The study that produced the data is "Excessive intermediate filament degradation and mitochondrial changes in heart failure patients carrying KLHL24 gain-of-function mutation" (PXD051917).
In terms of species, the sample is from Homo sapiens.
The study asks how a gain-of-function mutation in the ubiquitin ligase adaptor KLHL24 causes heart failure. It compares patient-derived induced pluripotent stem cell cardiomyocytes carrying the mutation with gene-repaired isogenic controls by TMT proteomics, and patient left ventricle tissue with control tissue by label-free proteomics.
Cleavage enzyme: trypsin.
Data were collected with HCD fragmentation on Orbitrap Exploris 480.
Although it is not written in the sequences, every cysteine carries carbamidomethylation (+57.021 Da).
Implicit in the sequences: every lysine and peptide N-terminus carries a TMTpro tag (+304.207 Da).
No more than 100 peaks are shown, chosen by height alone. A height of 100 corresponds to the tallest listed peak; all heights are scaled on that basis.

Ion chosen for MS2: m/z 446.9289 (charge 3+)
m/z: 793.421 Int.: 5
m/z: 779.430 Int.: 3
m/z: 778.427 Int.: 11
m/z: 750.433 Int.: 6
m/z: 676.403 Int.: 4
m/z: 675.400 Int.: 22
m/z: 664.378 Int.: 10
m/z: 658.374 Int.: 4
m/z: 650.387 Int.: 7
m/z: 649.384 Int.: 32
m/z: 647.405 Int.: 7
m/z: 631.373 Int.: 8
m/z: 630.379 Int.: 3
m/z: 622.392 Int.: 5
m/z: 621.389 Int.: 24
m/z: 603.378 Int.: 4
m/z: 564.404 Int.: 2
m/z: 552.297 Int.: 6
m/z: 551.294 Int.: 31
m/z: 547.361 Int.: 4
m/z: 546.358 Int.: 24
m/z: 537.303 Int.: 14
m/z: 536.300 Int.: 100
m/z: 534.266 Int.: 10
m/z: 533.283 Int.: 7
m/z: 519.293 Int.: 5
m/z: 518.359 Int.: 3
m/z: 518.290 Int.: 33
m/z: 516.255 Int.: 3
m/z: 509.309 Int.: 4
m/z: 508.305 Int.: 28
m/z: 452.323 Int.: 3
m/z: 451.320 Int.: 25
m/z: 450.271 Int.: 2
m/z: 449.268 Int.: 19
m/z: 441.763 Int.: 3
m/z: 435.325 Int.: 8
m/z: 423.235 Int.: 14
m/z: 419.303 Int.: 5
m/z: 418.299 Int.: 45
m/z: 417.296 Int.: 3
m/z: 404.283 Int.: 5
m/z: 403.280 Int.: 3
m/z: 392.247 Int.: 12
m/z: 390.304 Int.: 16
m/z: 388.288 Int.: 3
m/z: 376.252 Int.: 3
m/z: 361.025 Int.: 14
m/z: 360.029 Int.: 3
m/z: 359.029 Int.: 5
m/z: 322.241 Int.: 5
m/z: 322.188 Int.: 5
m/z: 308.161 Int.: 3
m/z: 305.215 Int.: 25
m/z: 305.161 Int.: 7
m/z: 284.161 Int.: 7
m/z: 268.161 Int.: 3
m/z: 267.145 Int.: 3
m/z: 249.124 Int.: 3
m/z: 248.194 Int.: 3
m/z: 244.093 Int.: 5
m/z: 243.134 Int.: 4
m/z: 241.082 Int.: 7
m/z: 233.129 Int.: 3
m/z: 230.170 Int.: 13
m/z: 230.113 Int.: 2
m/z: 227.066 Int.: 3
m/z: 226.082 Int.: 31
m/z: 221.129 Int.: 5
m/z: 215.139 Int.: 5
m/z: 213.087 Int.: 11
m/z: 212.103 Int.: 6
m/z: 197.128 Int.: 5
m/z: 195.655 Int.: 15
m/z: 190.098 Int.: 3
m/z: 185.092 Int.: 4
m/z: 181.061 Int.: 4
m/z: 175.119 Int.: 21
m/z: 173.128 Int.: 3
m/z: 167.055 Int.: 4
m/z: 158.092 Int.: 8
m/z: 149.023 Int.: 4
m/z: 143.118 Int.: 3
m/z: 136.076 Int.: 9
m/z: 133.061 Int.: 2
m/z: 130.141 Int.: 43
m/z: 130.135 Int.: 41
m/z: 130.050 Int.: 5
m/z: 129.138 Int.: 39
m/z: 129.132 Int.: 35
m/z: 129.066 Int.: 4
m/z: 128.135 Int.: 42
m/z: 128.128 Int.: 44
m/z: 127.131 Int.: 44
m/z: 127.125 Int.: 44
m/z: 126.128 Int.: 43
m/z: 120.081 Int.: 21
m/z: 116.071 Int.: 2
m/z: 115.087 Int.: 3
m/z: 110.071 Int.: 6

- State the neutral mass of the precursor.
  First m/z − 1.00728, then × 3: 1337.765 Da.

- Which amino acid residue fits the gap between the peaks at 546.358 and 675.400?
  gap=129.042; residue=glutamate (E); residue mass=129.043

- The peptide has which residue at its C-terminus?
  Residue: arginine (R).

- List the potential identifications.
  - IQEIQTFR (0.99)

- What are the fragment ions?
  120.081 (imm. F); 126.128 (reporter ion); 127.125 (reporter ion); 127.131 (reporter ion); 128.128 (reporter ion); 128.135 (reporter ion); 129.132 (reporter ion); 129.138 (reporter ion); 130.135 (reporter ion); 130.141 (reporter ion); 158.092 (y(1)-NH3); 175.119 (y(1)); 267.145 (y(4)-H2O²⁺); 305.161 (y(2)-NH3); 305.215 (cleaved tag); 322.188 (y(2)); 390.304 (a(1)); 418.299 (b(1)); 419.303 (b(1) 13C); 423.235 (y(3)); 518.359 (a(2)); 533.283 (y(4)-H2O); 534.266 (y(4)-NH3); 546.358 (b(2)); 547.361 (b(2) 13C); 551.294 (y(4)); 552.297 (y(4) 13C); 647.405 (a(3)); 658.374 (b(3)-NH3); 664.378 (y(5)); 675.400 (b(3)); 676.403 (b(3) 13C); 793.421 (y(6))